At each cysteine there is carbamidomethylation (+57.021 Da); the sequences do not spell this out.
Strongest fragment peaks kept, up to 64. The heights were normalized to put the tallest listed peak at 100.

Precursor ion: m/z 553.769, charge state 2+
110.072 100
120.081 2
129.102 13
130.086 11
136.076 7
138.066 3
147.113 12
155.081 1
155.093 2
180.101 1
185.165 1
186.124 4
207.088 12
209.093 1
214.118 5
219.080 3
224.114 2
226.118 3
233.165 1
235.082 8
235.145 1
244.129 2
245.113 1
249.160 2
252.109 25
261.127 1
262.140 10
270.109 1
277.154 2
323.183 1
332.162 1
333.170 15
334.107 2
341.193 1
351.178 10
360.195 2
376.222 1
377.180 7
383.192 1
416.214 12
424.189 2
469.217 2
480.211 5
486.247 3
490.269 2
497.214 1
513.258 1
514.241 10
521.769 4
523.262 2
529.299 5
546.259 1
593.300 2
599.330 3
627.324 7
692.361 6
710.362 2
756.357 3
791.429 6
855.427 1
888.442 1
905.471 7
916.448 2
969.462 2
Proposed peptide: HNVYIM(+15.99)ADK (prob. 0.99)
Modified residues: oxidation on M6
Chemical formula: C48H75N13O15S
Calculated monoisotopic mass: 1105.5226 Da
Matched intensity: 89%
Bond coverage: 7 of 8
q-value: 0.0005
Neutral mass: 1105.523 Da
Residues the ladder does not order: M6-A7
Explained peaks:
ion	m/z
y1	147.113
y2	262.140
y4	480.211
y5	593.300
y6	756.357
y7	855.427
y8	969.462
b2	252.109
b3	351.178
b4	514.241
b5	627.324
y1-H2O	129.102
y1-NH3	130.086
y2-H2O	244.129
y2-NH3	245.113
y4-CH4SO	416.214
y5-CH4SO	529.299
y6-CH4SO	692.361
y7-CH4SO	791.429
y8-CH4SO	905.471
b2-NH3	235.082
b3-H2O	333.170
b4-NH3	497.214
b6-CH4SO	710.362
a2	224.114
a3	323.183
a4	486.247
a5	599.330
p-CH4SO²⁺	521.769
internal NV-CO	186.124
internal NV	214.118
internal M(+15.99)A	219.080
internal YI-CO	249.160
internal IM(+15.99)	261.127
internal YI	277.154
internal IM(+15.99)A	332.162
internal M(+15.99)AD	334.107
internal VYI	376.222
internal NVY	377.180
internal YIM(+15.99)	424.189
internal NVYI	490.269
internal VYIM(+15.99)	523.262
Imm-H	110.072
Imm-Y	136.076

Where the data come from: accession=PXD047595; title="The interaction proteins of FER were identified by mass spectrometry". The sample was taken from Arabidopsis thaliana. The sample: genotype: FER-GFP transgenic; treatment: FER-GFP pull-down. Digestion enzyme: trypsin. MS instrument: Q Exactive Plus | fragmentation: HCD.